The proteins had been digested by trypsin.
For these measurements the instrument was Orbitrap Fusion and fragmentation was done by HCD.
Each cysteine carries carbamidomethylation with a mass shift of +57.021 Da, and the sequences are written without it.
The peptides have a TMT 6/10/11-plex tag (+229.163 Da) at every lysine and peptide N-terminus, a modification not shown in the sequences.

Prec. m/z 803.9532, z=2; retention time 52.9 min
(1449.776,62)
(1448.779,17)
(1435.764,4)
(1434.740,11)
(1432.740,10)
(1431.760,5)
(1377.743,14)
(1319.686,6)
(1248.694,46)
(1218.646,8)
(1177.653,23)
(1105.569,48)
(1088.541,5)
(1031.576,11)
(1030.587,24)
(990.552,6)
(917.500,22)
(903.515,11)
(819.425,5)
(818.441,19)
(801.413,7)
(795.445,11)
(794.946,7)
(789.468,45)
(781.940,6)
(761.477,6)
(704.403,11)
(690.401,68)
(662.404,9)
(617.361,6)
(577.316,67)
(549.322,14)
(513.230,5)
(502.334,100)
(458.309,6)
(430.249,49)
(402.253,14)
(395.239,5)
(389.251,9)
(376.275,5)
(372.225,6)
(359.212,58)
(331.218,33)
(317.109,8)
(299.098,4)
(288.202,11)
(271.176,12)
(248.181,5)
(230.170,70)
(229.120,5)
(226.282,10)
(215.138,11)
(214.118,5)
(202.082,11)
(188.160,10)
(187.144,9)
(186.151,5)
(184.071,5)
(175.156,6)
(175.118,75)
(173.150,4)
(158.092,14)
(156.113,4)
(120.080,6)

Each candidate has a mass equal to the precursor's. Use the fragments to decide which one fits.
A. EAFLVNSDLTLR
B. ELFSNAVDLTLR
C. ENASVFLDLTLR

Option A, EAFLVNSDLTLR. Matched b and y ions by option: 19 for A, 11 for B and 11 for C.

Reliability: 0.99
Identified fragments: 120.080 -> imm F | 158.092 -> y1-17 | 175.118 -> y1 | 184.071 -> NS-18 internal | 187.144 -> LT-28 internal | 202.082 -> NS internal | 214.118 -> VN internal | 215.138 -> LT internal | 229.120 -> DL internal | 230.170 -> whole tag | 271.176 -> y2-17 | 288.202 -> y2 | 299.098 -> NSD-18 internal | 317.109 -> NSD internal | 331.218 -> a1 | 359.212 -> b1 | 372.225 -> y3-17 | 389.251 -> y3 | 402.253 -> a2 | 430.249 -> b2 | 502.334 -> y4 | 549.322 -> a3 | 577.316 -> b3 | 617.361 -> y5 | 662.404 -> a4 | 690.401 -> b4 | 761.477 -> a5 | 789.468 -> b5 | 794.946 -> p-18^2+ | 795.445 -> p-17^2+ | 801.413 -> y7-17 | 818.441 -> y7 | 903.515 -> b6 | 917.500 -> y8 | 990.552 -> b7 | 1030.587 -> y9 | 1088.541 -> b8-17 | 1105.569 -> b8 | 1177.653 -> y10 | 1218.646 -> b9 | 1248.694 -> y11